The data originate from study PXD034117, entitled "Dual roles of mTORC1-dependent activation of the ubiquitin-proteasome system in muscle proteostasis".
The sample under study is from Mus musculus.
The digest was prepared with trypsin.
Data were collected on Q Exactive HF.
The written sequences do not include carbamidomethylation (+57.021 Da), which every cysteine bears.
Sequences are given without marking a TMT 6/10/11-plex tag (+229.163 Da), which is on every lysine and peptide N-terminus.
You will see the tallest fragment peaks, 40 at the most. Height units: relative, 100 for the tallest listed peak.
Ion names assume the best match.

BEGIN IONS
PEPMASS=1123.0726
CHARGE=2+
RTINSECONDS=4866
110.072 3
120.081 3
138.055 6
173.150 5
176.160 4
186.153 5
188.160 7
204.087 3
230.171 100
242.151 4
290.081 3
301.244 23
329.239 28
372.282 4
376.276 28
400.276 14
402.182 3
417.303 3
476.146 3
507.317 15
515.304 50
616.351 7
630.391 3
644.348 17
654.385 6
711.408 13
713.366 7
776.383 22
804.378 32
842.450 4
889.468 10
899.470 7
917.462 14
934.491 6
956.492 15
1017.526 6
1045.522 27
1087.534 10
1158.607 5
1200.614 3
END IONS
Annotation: 376.276 [y1], 507.317 [y2], 654.385 [y3], 711.408 [y4], 842.450 [y5], 899.470 [y6], 956.492 [y7], 1087.534 [y8], 1200.614 [y9], 329.239 [b1], 400.276 [b2], 515.304 [b3], 644.348 [b4], 804.378 [b5], 917.462 [b6], 1045.522 [b7], 1158.607 [b8], 301.244 [a1], 372.282 [a2], 616.351 [a4], 776.383 [a5], 889.468 [a6], 1017.526 [a7], 242.151 [internal IQ], 290.081 [internal EC], 402.182 [internal CIQ], 476.146 [internal ADEC], 120.081 [imm(F)], 230.171 [whole tag]
Peptide call: VADECIQIMGGMGFMK
Estimated confidence: firm
Could also be: none in contention
Chemical formula: C91[13C]8H163N21[15N]2O27S4; Share of listed intensity explained: 90%; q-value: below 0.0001; From protein: Very long-chain specific acyl-CoA dehydrogenase, mitochondrial (Acadvl, P50544); Residues: 430-445; Neutral mass: 2244.131 Da; Order taken from the database: none